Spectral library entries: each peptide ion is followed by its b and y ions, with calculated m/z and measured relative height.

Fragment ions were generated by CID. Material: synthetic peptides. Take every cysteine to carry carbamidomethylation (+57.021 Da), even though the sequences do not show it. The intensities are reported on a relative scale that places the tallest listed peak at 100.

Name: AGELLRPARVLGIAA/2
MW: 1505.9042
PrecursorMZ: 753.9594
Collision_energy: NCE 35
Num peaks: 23
258.11 4 b_3
371.19 6 b_4
482.79 15 b_9(2+)
484.28 4 b_5
512.32 4 y_10(2+)
532.32 4 b_10(2+)
568.87 5 y_11(2+)
588.86 5 b_11(2+)
617.37 17 b_12(2+)
625.41 77 y_12(2+)
640.38 26 b_6
673.92 14 b_13(2+)
689.93 5 y_13(2+)
699.45 3 y_7
709.44 61 b_14(2+)
718.44 100 y_14(2+)
737.43 6 b_7
770.49 2 y_8
808.47 3 b_8
867.54 73 y_9
964.57 3 b_9
1023.64 2 y_10
1233.74 1 b_12

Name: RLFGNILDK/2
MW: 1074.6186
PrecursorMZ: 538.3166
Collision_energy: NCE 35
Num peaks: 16
244.66 8 y_4(2+)
262.14 48 y_2
270.19 3 b_2
351.21 2 b_6(2+)
375.22 22 y_3
417.26 7 b_3
474.28 4 b_4
488.31 5 y_4
588.33 41 b_5
602.35 1 y_5
659.37 4 y_6
701.41 74 b_6
806.44 6 y_7
814.49 100 b_7
919.52 7 y_8
929.52 90 b_8

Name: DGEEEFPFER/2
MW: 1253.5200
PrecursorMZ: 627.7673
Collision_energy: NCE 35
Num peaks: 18
302.10 13 b_3
304.16 10 y_2
348.18 2 y_5(2+)
412.70 3 y_6(2+)
431.14 20 b_4
451.23 7 y_3
477.22 9 y_7(2+)
541.74 8 y_8(2+)
548.28 99 y_4
560.18 100 b_5
570.25 13 y_9(2+)
695.35 77 y_5
707.25 56 b_6
804.30 5 b_7
824.39 29 y_6
951.37 2 b_8
953.44 25 y_7
1080.42 13 b_9

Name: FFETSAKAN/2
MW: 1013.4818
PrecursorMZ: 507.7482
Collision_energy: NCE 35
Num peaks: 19
204.10 3 y_2
295.14 34 b_2
296.16 7 y_6(2+)
332.19 5 y_3
360.68 6 y_7(2+)
403.23 18 y_4
406.20 4 b_7(2+)
424.19 22 b_3
434.21 9 y_8(2+)
441.72 32 b_8(2+)
490.26 100 y_5
525.23 10 b_4
591.31 40 y_6
612.27 14 b_5
683.30 7 b_6
720.35 71 y_7
811.40 6 b_7
867.42 4 y_8
882.44 19 b_8

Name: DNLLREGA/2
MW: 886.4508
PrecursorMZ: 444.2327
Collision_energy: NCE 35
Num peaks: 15
147.08 5 y_2
230.08 55 b_2
276.12 10 y_3
329.70 6 y_6(2+)
343.16 67 b_3
371.20 2 b_6(2+)
386.72 5 y_7(2+)
399.71 26 b_7(2+)
432.22 68 y_4
456.25 15 b_4
545.30 100 y_5
612.35 23 b_5
658.39 47 y_6
741.39 10 b_6
798.41 6 b_7

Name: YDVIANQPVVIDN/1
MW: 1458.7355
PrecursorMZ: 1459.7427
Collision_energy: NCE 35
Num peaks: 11
562.29 4 b_5
656.36 62 y_6
804.39 38 b_7
898.46 18 y_8
901.44 4 b_8
969.50 21 y_9
1000.51 8 b_9
1082.58 47 y_10
1099.58 89 b_10
1212.66 100 b_11
1327.69 43 b_12

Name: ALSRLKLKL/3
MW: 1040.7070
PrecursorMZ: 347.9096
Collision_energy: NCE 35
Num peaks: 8
185.13 14 b_2
373.28 8 y_3
385.78 1 y_6(2+)
429.30 57 y_7(2+)
455.81 46 b_8(2+)
485.84 100 y_8(2+)
501.38 1 y_4
669.44 1 b_6